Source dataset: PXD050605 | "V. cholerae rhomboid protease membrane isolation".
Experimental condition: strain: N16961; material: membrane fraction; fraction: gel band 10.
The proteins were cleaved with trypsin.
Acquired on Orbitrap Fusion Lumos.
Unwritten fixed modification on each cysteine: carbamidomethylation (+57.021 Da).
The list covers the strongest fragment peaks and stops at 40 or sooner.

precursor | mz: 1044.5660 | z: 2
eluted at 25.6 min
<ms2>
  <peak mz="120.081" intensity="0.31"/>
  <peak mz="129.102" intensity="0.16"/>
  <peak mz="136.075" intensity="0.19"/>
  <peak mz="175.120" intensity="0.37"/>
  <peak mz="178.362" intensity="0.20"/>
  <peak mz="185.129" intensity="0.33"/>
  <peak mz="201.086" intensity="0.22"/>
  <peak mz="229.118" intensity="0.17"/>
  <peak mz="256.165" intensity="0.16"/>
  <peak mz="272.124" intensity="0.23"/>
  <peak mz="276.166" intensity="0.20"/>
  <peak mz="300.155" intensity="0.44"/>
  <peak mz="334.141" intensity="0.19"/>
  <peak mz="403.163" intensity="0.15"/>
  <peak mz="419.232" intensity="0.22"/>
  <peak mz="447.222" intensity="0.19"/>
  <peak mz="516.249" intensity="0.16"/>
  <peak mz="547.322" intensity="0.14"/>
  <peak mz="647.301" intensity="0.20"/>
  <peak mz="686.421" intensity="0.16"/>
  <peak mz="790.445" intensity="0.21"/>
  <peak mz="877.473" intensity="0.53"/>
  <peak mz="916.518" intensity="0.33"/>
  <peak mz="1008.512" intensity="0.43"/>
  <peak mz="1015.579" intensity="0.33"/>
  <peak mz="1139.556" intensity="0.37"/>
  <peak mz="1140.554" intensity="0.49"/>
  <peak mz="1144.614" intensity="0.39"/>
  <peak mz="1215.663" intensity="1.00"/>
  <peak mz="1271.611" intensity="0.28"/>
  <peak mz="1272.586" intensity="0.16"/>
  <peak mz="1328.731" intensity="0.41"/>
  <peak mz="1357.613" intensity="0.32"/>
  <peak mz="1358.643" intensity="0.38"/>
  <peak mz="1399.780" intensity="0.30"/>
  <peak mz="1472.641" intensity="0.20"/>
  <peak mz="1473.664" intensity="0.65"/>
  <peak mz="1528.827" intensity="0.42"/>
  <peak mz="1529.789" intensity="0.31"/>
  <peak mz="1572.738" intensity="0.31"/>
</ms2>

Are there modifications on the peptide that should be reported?
No, none to report.

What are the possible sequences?
LDAFIEAIAEVTEVIEVAR (confident)

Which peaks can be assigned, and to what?
120.081,imm F
175.120,y1
229.118,b2
300.155,b3
334.141,int(DAF)
419.232,a4
447.222,b4
686.421,y6
916.518,y8
1015.579,y9
1144.614,y10
1215.663,y11
1328.731,y12
1399.780,y13
1528.827,y14
Apparently also in the isolation window: IAAEMVDSMMMSGSVSAITR, 2+, precursor 1043.99. Ions: b2 185.129, b3 256.165, y2 276.166, b5 516.249, y5 547.322, y8 790.445, y9 877.473, y10 1008.512, y11 1139.556